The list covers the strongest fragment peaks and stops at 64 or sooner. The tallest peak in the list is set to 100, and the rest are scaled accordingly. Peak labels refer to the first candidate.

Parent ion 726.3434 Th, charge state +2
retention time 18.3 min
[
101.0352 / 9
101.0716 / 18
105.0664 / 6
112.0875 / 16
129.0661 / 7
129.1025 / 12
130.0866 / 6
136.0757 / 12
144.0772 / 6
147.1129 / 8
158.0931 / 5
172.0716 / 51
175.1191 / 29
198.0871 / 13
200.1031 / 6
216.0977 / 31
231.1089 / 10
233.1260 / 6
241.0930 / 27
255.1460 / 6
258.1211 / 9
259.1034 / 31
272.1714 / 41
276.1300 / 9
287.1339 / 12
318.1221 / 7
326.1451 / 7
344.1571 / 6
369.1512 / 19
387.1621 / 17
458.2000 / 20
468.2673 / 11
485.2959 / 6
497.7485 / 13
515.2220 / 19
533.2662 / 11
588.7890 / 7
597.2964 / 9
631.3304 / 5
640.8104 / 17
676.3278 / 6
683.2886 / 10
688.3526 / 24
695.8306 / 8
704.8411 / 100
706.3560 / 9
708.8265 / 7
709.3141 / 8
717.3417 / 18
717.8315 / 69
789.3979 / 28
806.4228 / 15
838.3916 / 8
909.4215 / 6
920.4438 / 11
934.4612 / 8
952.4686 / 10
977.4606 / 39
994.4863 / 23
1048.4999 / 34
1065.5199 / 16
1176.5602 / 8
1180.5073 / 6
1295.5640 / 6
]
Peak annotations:
- 101.0352: b1
- 101.0716: imm. Q
- 112.0875: imm. R-NH3
- 129.0661: int AG
- 136.0757: imm. Y
- 144.0772: a2
- 158.0931: y1-NH3
- 172.0716: b2
- 175.1191: y1
- 198.0871: int SQ-H2O
- 200.1031: int QA
- 216.0977: int SQ
- 231.1089: a3
- 241.0930: b3-H2O
- 255.1460: y2-NH3
- 259.1034: b3
- 272.1714: y2
- 287.1339: int ASQ
- 344.1571: int SQAG
- 369.1512: b4-H2O
- 387.1621: b4
- 458.2000: b5
- 468.2673: y4-NH3
- 485.2959: y4
- 497.7485: y9^2
- 515.2220: b6
- 533.2662: y10^2
- 588.7890: y11-NH3^2
- 597.2964: y11^2
- 631.3304: y5-NH3
- 640.8104: y12^2
- 676.3278: y13^2
- 688.3526: y6-NH3
- 717.3417: precursor-H2O^2
- 717.8315: precursor-NH3^2
- 789.3979: y7-NH3
- 806.4228: y7
- 920.4438: y8-NH3
- 977.4606: y9-NH3
- 994.4863: y9
- 1048.4999: y10-NH3
- 1065.5199: y10
- 1176.5602: y11-NH3
- 1180.5073: b12
Best hit: [Carbamyl]-GASQAGMTGYGRPR (confidence 99%)
Formula: C58H94N22O20S
Theoretical neutral mass: 1450.6735 Da
Intensity explained: 76%
Backbone bonds with an ion: 10 of 13
Source protein: Transgelin (TAGLN, Q01995)
Residues: 184-197
Protein's organism: Homo sapiens

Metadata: The sample comes from Homo sapiens. Sample conditions: material: lung tissue; clinical group: lung squamous cell carcinoma tumor; method: label-free LC-MS/MS, Q Exactive, basic reversed-phase fractionation; fraction: bRPLC fraction 08. Digestion enzyme: trypsin. Dissociation method: HCD.